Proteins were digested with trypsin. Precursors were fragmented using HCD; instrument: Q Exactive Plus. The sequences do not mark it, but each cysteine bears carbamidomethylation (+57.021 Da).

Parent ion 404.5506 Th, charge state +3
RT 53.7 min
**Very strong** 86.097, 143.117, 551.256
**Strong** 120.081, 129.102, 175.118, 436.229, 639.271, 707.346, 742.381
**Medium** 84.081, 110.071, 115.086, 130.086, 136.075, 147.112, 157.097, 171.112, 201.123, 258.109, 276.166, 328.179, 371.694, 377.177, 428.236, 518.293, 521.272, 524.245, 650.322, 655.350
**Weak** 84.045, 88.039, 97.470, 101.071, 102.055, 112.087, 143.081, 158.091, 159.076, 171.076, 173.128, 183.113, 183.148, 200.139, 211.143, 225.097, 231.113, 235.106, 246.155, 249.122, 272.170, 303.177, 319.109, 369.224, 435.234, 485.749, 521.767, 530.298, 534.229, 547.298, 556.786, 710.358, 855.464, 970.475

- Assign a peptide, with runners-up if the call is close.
  1. VAADLSHIETR	0.99

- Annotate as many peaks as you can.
  86.097 imm. L/I, 143.117 a2, 175.118 y1, 742.381 y6, 171.112 b2, 276.166 y2, 518.293 y4, 110.071 imm. H, 328.179 y5^2, 655.350 y5, 258.109 int. AAD, 371.694 y6^2, 115.086 int. AA-CO, 201.123 int. LS, 428.236 y7^2, 521.272 y9^2, 158.091 y1-NH3, 84.045 imm. E-H2O, 143.081 int. AA, 485.749 y8^2, 855.464 y7, 225.097 int. SH, 102.055 imm. E, 112.087 imm. R-NH3, 173.128 int. LS-CO, 88.039 imm. D, 183.113 int. LS-H2O, 556.786 y10^2

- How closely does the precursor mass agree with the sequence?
  That is an error of -0.5 ppm, since the calculated m/z is 404.5508.

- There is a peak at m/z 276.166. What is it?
  m/z 276.166 corresponds to y2, i.e. the last 2 residues (TR), charge 1+.